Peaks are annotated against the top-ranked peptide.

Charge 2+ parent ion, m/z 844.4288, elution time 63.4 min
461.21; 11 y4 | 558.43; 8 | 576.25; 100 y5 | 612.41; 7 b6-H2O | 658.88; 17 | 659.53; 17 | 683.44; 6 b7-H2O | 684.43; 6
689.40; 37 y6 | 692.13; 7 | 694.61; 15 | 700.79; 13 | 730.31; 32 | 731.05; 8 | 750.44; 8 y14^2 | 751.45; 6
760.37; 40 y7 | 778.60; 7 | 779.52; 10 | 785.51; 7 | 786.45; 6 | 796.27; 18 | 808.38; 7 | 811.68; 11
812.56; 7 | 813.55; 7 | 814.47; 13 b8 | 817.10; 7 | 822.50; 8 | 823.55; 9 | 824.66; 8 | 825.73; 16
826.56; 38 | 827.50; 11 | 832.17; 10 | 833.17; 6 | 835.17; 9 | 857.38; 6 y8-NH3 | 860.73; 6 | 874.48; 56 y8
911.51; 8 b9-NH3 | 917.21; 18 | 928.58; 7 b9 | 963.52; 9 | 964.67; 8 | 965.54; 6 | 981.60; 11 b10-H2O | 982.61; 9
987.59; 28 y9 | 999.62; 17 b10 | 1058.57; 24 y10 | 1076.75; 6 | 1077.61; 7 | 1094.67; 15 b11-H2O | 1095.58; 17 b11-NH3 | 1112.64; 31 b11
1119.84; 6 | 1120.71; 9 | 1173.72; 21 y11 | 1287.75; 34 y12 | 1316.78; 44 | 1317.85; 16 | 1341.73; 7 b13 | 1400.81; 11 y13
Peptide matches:
  TSVLNDALNAIN[+0.9840]NAEK - 70%
  TSVLNDALNAINN[+0.9840]AEK - 30%
Observed mass: 1686.843 Da

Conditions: Experimental condition: organism: Lobaria pulmonaria; material: lichen thallus; extract: SDS-PAGE gel band tryptic digest. The digest was prepared with trypsin. These are CID spectra acquired on LTQ Orbitrap Elite. Fragments were measured at unit resolution, so match them within 0.5 m/z.